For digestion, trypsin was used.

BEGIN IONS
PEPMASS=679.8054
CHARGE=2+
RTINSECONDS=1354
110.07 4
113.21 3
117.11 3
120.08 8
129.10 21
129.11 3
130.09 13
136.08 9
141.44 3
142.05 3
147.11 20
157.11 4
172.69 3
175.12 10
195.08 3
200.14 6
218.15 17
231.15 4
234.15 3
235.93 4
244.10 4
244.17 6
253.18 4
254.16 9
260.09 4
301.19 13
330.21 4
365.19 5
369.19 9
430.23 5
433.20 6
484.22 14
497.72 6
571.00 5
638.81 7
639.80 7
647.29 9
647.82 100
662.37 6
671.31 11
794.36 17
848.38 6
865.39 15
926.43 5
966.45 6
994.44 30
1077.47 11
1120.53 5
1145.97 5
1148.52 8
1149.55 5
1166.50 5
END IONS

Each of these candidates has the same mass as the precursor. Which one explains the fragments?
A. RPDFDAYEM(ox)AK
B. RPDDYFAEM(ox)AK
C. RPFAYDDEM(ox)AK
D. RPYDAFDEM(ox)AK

It is B, RPDDYFAEM(ox)AK. Match counts for b and y ions: 9 for A, 12 for B, 8 for C and 8 for D.

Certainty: almost certain
Fragment matches: 120.08: imm F | 129.10: y1-18 | 130.09: y1-17 | 136.08: imm Y | 147.11: y1 | 200.14: y2-18 | 218.15: y2 | 254.16: b2 | 301.19: y3-64 | 365.19: y3 | 369.19: b3 | 433.20: b7^2 | 484.22: b4 | 497.72: b8^2 | 647.29: b5 | 647.82: parent-64^2 | 671.31: parent-17^2 | 794.36: b6 | 865.39: b7 | 926.43: y8-64 | 966.45: a8 | 994.44: b8 | 1077.47: b9-64 | 1148.52: b10-64